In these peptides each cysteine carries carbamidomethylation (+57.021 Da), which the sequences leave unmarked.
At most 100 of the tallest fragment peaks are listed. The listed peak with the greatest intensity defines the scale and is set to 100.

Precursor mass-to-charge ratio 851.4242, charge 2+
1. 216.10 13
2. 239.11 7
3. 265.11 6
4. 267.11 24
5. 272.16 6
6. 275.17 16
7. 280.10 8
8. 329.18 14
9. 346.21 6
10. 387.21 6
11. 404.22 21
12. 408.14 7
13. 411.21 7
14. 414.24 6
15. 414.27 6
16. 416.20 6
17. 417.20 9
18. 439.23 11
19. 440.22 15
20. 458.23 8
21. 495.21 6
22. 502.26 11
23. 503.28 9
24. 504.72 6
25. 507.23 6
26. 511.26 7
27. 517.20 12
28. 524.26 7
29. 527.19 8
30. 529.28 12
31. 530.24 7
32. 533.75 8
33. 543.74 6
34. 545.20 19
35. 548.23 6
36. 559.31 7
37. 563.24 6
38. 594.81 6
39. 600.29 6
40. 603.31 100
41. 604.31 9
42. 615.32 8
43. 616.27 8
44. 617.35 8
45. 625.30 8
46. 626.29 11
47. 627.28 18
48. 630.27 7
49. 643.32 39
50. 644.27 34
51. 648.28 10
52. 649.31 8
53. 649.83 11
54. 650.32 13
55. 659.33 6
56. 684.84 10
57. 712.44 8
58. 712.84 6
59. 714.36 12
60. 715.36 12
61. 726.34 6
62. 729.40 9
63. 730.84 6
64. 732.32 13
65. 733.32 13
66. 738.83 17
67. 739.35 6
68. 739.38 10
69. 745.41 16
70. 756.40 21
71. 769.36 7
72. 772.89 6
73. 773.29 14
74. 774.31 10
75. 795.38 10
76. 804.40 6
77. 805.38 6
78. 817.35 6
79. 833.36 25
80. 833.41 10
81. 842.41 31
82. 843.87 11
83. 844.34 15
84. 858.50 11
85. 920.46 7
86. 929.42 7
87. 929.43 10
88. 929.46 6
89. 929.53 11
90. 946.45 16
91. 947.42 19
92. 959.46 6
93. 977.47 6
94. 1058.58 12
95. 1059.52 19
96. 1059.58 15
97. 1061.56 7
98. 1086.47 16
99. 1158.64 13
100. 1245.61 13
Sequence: HEDYVEAIELVEAGK
Confidence: 99%
Could also be: none close
PTMs: none | Molecular formula: C75H116N18O27 | Precursor mass error: +4.8 ppm | Share of listed intensity explained: 27% | Source protein: Alcohol dehydrogenase GroES domain protein (Cthe_0388, A3DCE7) | Organism: Acetivibrio thermocellus | Measured neutral mass: 1700.834 Da | Order taken from the database: H1-E2, D3-Y4, A13-K15
Fragment matches:
- a2, 239.11
- b2, 267.11
- y3, 275.17
- y4, 404.22
- EDY internal, 408.14
- y5, 503.28
- a4, 517.20
- b4-H2O, 527.19
- b9 2+, 543.74
- b4, 545.20
- b10 2+, 600.29
- b5, 644.27
- b11 2+, 649.83
- y7, 745.41
- b14-H2O 2+, 769.36
- precursor-H2O 2+, 842.41
- b7, 844.34
- y8, 858.50
- y9, 929.53
- y10, 1058.58
- y10 isotope, 1059.58
- b9, 1086.47

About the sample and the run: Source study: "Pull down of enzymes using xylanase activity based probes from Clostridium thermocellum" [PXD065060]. The sample derives from Acetivibrio thermocellus DSM 2360. Experimental condition: strain: DSM 2360; material: secretome; medium: MTC medium with cellobiose. The digestion used trypsin. Spectra from timsTOF HT.